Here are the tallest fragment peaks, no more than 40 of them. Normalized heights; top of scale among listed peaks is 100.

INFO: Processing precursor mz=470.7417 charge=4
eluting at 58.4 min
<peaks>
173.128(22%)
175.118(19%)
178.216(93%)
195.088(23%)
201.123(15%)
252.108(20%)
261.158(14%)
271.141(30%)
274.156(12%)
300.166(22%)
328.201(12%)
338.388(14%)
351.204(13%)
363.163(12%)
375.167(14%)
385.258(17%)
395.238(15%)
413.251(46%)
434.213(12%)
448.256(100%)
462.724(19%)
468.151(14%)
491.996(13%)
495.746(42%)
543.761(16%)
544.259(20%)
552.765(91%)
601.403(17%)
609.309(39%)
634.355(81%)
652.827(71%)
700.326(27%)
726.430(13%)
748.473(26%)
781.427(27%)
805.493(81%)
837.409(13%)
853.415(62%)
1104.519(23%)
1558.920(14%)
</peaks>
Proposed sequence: GK[GG]LYSIGGHGNFSPGFK [confident]
PTMs: a diglycine remnant of ubiquitin on K2; Theoretical neutral mass: 1878.9377 Da; Explained intensity: 53%; Bond coverage: 9 of 16; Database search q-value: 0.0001; Precursor neutral mass: 1878.938 Da; Order taken from the database: G1-K2, G10-S13, G15-K17
Explained peaks: 448.26 (y4) | 552.77 (y11++) | 652.83 (y13++) | 853.42 (y8) | 413.25 (b3) | 495.75 (y9++) | 609.31 (y12++) | 1104.52 (y11) | 195.09 (internal-GH) | 173.13 (internal-SI-CO) | 300.17 (b2) | 252.11 (internal-GGH) | 544.26 (y11-NH3++) | 385.26 (a3) | 543.76 (y11-H2O++) | 395.24 (b3-H2O) | 201.12 (internal-SI) | 351.20 (y3)

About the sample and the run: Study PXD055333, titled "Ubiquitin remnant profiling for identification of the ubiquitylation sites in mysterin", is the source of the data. The analysed material came from Homo sapiens. Conditions of this sample: strain: HEK293T; material: cells; genotype: mysterin RZ finger mutant (H4509A) overexpression; extract: K-ε-GG ubiquitin remnant peptide enrichment. The protease used was trypsin. Peptides were fragmented with HCD and the spectra were recorded on Orbitrap Fusion Lumos.